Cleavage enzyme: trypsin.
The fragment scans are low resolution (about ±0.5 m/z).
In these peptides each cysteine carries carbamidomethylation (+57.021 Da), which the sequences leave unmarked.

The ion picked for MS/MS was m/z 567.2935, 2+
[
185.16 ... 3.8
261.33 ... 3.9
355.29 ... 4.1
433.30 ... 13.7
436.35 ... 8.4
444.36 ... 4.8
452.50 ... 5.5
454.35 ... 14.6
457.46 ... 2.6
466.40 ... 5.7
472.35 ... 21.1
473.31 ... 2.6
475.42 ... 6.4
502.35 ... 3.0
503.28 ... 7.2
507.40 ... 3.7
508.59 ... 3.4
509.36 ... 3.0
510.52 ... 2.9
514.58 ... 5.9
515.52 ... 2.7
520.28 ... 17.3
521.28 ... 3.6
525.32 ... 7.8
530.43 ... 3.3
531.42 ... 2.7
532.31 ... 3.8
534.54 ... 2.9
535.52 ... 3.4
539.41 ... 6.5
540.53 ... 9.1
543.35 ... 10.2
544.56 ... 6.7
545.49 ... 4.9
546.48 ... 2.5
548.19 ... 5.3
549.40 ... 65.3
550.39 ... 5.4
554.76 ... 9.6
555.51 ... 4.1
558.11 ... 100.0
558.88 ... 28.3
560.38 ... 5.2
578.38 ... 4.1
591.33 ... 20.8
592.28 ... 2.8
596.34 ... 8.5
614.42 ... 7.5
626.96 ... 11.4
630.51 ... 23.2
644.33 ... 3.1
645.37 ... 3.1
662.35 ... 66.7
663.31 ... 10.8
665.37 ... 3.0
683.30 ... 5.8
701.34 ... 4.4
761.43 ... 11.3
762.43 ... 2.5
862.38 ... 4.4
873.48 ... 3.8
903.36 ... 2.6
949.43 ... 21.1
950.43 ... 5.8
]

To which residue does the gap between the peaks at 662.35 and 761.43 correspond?
The residue matching the gap of 99.08 is valine (V), residue mass 99.07.

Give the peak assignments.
{"558.11": "parent-H2O^2", "662.35": "y7", "949.43": "y10", "472.35": "b5", "591.33": "y6", "520.28": "y5", "454.35": "b5-H2O", "433.30": "y4", "761.43": "y8", "663.31": "y7 isotope", "543.35": "b6", "596.34": "b7-H2O", "525.32": "b6-H2O", "614.42": "b7", "503.28": "y5-NH3", "950.43": "y10 isotope", "444.36": "a5", "701.34": "b8", "355.29": "b4-H2O", "261.33": "y2", "873.48": "b10", "185.16": "b2", "521.28": "y5 isotope", "645.37": "y7-NH3", "644.33": "y7-H2O", "592.28": "y6 isotope", "473.31": "b5 isotope", "762.43": "y8 isotope"}

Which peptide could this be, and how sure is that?
LASTVAASGDNK
Confidence: almost certain, 99%

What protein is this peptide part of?
Transcription factor BTF3 (CGI_10019268, K1R3T3), residues 132 to 143 (not unique: other genes encoding it, 8).

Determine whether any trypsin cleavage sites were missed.
Missed cleavages: none.